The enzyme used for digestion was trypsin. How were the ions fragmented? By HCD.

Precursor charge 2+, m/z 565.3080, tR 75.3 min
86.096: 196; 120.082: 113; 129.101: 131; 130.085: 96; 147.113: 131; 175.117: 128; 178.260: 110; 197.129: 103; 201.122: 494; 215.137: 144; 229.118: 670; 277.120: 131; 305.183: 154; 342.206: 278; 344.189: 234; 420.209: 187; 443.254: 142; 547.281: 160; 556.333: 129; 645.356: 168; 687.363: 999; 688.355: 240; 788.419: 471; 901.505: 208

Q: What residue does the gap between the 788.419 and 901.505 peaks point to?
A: The interval measures 113.086 and matches leucine or isoleucine (L/I), residue mass 113.084.

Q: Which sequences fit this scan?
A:
1. DLLTPAVN(+0.98)GTK | 99%

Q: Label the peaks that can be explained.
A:
- immonium L/I, 86.10
- y1-18, 129.10
- y1-17, 130.09
- y1, 147.11
- a2, 201.12
- b2, 229.12
- y3, 305.18
- b3, 342.21
- y7(2+), 344.19
- y4, 420.21
- b4, 443.25
- y7, 687.36
- y8, 788.42
- y9, 901.51

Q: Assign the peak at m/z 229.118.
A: m/z 229.118 corresponds to b2, i.e. the first 2 residues (DL), charge 1+.

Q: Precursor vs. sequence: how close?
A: A theoretical m/z of 565.3086 puts the error at -1.1 ppm.

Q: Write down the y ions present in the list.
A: y1, y3, y4, y7, y8 and y9.

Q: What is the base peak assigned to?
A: The peak at m/z 687.363 is y7: the last 7 residues (PAVNGTK), charge 1+.